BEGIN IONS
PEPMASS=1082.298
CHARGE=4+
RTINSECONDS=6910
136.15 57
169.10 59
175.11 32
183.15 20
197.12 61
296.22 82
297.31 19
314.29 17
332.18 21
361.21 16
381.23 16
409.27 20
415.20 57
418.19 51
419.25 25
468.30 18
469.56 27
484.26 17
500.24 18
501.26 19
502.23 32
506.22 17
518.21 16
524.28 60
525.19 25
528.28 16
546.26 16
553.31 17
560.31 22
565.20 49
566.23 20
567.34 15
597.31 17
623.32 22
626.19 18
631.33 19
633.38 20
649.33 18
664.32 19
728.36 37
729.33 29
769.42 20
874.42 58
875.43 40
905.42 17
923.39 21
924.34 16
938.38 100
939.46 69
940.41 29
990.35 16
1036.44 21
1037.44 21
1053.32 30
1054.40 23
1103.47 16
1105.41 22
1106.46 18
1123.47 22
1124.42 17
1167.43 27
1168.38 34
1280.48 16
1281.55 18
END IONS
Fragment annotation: {"175.11": "y1 +R", "361.21": "y2 +W", "418.19": "y3 +G", "565.20": "y4 +M(+15.99)", "728.36": "y5 +Y", "938.38": "y7 +PL", "1053.32": "y8 +D", "1167.43": "y9 +N", "1280.48": "y10 +L", "1281.55": "y22 2+", "314.29": "b3 +LSL", "649.33": "b6 +YTA", "923.39": "b9 +C(+57.02)GG", "1036.44": "b10 +I", "1123.47": "b11 +S", "183.15": "b2-H2O", "296.22": "b3-H2O", "560.31": "b5-H2O", "631.33": "b6-H2O", "905.42": "b9-H2O", "1105.41": "b11-H2O", "136.15": "imm(Y)", "566.23": "y4 isotope", "939.46": "y7 isotope", "1054.40": "y8 isotope", "1106.46": "b11-H2O isotope", "1124.42": "b11 isotope"}
Peptide matches: {"LSLYTAC(+57.02)GGISPAYTLPVVLDVGTNNQQLLNDPLYM(+15.99)GWR": "very likely"}
Theoretical neutral mass: 4325.1501 Da
Matched intensity: 47%
Bond coverage: 15 of 38
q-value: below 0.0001

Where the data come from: Sample species: Salmonella phage SPN3US. Sample conditions: material: cells; medium: M9CA medium with glucose. Digested with trypsin. Mass spectrometer: Orbitrap Fusion Lumos. Low-resolution MS/MS; allow 0.5 m/z on fragment masses.